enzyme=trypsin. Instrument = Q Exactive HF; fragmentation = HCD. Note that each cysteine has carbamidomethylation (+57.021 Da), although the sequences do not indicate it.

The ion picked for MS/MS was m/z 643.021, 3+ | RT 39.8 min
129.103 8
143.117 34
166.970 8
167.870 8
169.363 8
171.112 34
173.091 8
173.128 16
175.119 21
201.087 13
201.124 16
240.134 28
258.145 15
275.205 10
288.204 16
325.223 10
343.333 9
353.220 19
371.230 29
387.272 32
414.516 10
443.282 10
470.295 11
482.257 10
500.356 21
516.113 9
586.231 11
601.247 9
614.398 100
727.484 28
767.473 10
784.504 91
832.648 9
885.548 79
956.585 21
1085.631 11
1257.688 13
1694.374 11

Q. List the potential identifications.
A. VASIVAEGDEATGINIVLR (secure)

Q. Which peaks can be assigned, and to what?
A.
mz,ion
175.119,y1+
288.204,y2+
387.272,y3+
500.356,y4+
614.398,y5+
727.484,y6+
784.504,y7+
885.548,y8+
443.282,y8++
956.585,y9+
1085.631,y10+
1257.688,y12+
171.112,b2+
258.145,b3+
371.230,b4+
470.295,b5+
767.473,y7-NH3+
240.134,b3-H2O+
353.220,b4-H2O+
143.117,a2+
173.091,internal AT
173.128,internal SI-CO
201.087,internal AE
201.124,internal SI

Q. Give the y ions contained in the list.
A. y1, y2, y3, y4, y5, y6, y7, y8, y9, y10 and y12.